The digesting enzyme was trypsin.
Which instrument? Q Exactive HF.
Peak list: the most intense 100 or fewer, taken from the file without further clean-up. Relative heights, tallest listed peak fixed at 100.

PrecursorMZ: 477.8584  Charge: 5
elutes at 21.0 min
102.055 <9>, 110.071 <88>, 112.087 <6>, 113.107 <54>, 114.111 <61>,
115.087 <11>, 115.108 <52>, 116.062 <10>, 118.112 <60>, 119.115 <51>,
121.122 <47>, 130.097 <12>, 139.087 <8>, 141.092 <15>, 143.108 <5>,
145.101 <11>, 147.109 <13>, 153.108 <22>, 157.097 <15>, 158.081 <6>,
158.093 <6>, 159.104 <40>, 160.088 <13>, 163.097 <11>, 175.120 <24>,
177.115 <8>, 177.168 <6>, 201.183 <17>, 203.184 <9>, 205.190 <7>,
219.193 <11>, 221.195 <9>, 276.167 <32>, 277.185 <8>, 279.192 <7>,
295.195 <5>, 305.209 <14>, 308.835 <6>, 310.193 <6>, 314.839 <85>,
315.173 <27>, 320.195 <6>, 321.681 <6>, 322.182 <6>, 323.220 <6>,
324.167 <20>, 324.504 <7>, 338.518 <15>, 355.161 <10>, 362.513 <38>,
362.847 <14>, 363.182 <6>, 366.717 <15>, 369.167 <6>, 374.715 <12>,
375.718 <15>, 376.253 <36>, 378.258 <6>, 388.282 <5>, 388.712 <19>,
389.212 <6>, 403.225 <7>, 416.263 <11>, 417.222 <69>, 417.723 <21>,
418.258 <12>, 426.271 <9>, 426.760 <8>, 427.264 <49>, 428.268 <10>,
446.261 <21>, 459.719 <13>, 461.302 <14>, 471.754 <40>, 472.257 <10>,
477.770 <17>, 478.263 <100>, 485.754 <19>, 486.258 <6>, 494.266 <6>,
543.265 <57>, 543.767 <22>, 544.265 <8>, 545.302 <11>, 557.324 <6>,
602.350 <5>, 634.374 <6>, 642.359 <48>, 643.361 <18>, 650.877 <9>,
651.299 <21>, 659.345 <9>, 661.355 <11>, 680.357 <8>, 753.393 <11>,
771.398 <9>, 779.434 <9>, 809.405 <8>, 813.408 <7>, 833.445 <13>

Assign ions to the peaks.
{"175.120": "y1 +R", "416.263": "y3 +QL", "545.302": "y4 +E", "642.359": "y5 +P", "321.681": "y5^2+", "771.398": "y6 +E", "602.350": "y7^2+ +K(+304.21)", "650.877": "y8^2+ +P", "388.712": "b4^2+", "833.445": "b5 +G", "417.222": "b5^2+", "485.754": "b6^2+ +H", "324.167": "b6^3+", "543.265": "b7^2+ +D", "362.513": "b7^3+", "158.093": "y1-17", "753.393": "y6-18", "355.161": "int PEQ", "102.055": "imm(E)", "110.071": "imm(H)", "112.087": "imm(R-17)", "305.209": "whole tag", "113.107": "reporter ion", "114.111": "reporter ion", "115.108": "reporter ion", "118.112": "reporter ion", "119.115": "reporter ion", "121.122": "reporter ion", "324.504": "b6^3+ isotope", "362.847": "b7^3+ isotope", "363.182": "b7^3+ 2nd isotope", "389.212": "b4^2+ isotope", "417.723": "b5^2+ isotope", "486.258": "b6^2+ isotope", "543.767": "b7^2+ isotope", "544.265": "b7^2+ 2nd isotope", "643.361": "y5 isotope"}

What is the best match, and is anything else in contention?
(+304.21)-RGEEGHDPK(+304.21)EPEQLR
Match probability: 0.99

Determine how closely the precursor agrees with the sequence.
The calculated m/z equals 477.8604; accordingly, the error equals -4.3 ppm.